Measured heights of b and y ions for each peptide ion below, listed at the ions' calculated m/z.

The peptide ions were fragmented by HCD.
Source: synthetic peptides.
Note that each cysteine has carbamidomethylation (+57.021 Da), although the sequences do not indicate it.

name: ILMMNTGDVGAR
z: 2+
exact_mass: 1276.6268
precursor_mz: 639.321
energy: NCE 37
mass: [175.119, 227.175, 246.156, 303.178, 358.216, 402.246, 517.273, 574.294, 675.342, 789.385, 876.395, 920.425, 1051.466, 1164.550]
rel: [21, 93, 2, 15, 8, 100, 7, 30, 49, 60, 1, 59, 66, 11]
ann: ["y1", "b2", "y2", "y3", "b3", "y4", "y5", "y6", "y7", "y8", "b8", "y9", "y10", "y11"]

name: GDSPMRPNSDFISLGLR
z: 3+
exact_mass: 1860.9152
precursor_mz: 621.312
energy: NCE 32
mass: [173.056, 175.119, 260.088, 288.203, 329.716, 345.224, 458.309, 545.341, 602.756, 609.828, 644.282, 658.425, 687.878, 753.398, 801.925, 805.493, 845.441, 855.378, 920.520, 1007.552, 1057.437, 1204.505, 1218.648]
rel: [12, 13, 6, 2, 1, 25, 18, 100, 5, 1, 3, 29, 6, 10, 44, 12, 15, 1, 3, 2, 11, 7, 2]
ann: ["b2", "y1", "b3", "y2", "y6 2+", "y3", "y4", "y5", "b11 2+", "y11 2+", "b6", "y6", "y12 2+", "y13 2+", "y14 2+", "y7", "y15 2+", "b8", "y8", "y9", "b10", "b11", "y11"]

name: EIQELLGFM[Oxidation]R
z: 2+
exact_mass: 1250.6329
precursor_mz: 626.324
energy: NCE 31
mass: [175.119, 243.134, 320.168, 322.154, 371.193, 469.223, 500.235, 526.244, 613.319, 639.328, 752.412, 881.455, 1009.514]
rel: [8, 10, 3, 8, 23, 12, 17, 100, 7, 69, 33, 34, 19]
ann: ["y1", "b2", "y5 2+", "y2", "b3", "y3", "b4", "y4", "b5", "y5", "y6", "y7", "y8"]

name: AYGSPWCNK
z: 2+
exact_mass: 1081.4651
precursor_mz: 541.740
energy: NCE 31
mass: [147.113, 235.108, 261.156, 292.129, 352.663, 379.161, 396.179, 421.186, 506.221, 607.266, 704.318, 791.350, 848.372, 1011.435]
rel: [3, 46, 10, 19, 28, 7, 4, 37, 2, 16, 100, 15, 99, 4]
ann: ["y1", "b2", "y2", "b3", "y5 2+", "b4", "y6 2+", "y3", "y8 2+", "y4", "y5", "y6", "y7", "y8"]

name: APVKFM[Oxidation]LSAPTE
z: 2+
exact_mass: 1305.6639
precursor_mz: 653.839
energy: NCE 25
mass: [148.060, 169.097, 249.108, 268.166, 346.161, 396.261, 417.198, 445.744, 481.262, 504.230, 529.789, 543.329, 580.313, 617.314, 618.321, 690.364, 803.448, 890.480, 911.418, 961.518, 1039.513, 1138.581, 1159.618]
rel: [9, 4, 7, 3, 100, 3, 8, 1, 4, 2, 3, 1, 7, 4, 9, 5, 6, 8, 2, 60, 4, 3, 2]
ann: ["y1", "b2", "y2", "b3", "y3", "b4", "y4", "b8 2+", "b9 2+", "y5", "b10 2+", "b5", "b11 2+", "y6", "y11 2+", "b6", "b7", "b8", "y8", "b9", "y9", "y10", "b11"]

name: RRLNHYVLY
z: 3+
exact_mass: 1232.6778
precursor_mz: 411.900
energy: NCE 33
mass: [182.081, 270.672, 295.165, 339.201, 420.733, 470.267, 526.809, 540.336, 677.395, 840.459]
rel: [41, 2, 6, 45, 100, 41, 5, 4, 8, 3]
ann: ["y1", "b4 2+", "y2", "b5 2+", "b6 2+", "b7 2+", "b8 2+", "b4", "b5", "b6"]

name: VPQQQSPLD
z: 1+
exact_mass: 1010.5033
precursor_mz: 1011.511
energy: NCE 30
mass: [197.128, 247.129, 325.187, 344.182, 431.214, 453.246, 559.272, 581.304, 668.336, 687.331, 878.473, 912.442]
rel: [13, 5, 17, 42, 21, 54, 8, 67, 100, 9, 18, 35]
ann: ["b2", "y2", "b3", "y3", "y4", "b4", "y5", "b5", "b6", "y6", "b8", "y8"]

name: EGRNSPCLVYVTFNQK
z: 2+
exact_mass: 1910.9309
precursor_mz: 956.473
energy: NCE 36
mass: [147.113, 275.171, 343.172, 389.214, 457.215, 457.711, 507.245, 536.283, 544.247, 588.777, 637.330, 736.399, 801.331, 899.462, 914.415, 1013.483, 1176.547, 1275.615, 1376.663, 1523.731, 1637.774]
rel: [19, 24, 10, 47, 11, 35, 35, 30, 19, 27, 47, 15, 21, 24, 47, 100, 59, 30, 17, 4, 5]
ann: ["y1", "y2", "b3", "y3", "b4", "b8 2+", "b9 2+", "y4", "b5", "b10 2+", "y5", "y6", "b7", "y7", "b8", "b9", "b10", "b11", "b12", "b13", "b14"]

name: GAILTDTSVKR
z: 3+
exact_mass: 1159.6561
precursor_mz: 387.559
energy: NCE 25
mass: [129.066, 175.119, 242.150, 295.685, 303.214, 353.198, 402.282, 403.722, 460.264, 489.314, 516.806, 590.362, 705.389, 806.437, 919.521]
rel: [11, 5, 13, 14, 3, 12, 4, 90, 100, 10, 16, 19, 31, 33, 3]
ann: ["b2", "y1", "b3", "y5 2+", "y2", "y6 2+", "y3", "y7 2+", "y8 2+", "y4", "y9 2+", "y5", "y6", "y7", "y8"]

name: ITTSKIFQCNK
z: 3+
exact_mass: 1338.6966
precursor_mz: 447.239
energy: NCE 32
mass: [147.113, 215.139, 261.156, 421.186, 469.250, 512.766, 531.314, 549.245, 563.290, 613.814, 696.313, 809.397, 937.492, 1024.524]
rel: [19, 24, 22, 47, 31, 37, 17, 24, 44, 55, 100, 71, 15, 21]
ann: ["y1", "b2", "y2", "y3", "y7 2+", "y8 2+", "b5", "y4", "y9 2+", "y10 2+", "y5", "y6", "y7", "y8"]

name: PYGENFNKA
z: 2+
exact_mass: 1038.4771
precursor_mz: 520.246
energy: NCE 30
mass: [218.150, 261.123, 318.145, 332.193, 447.187, 479.261, 561.230, 593.304, 708.299, 779.368, 822.342, 942.432]
rel: [33, 43, 13, 17, 15, 12, 16, 20, 19, 100, 16, 86]
ann: ["y2", "b2", "b3", "y3", "b4", "y4", "b5", "y5", "b6", "y7", "b7", "y8"]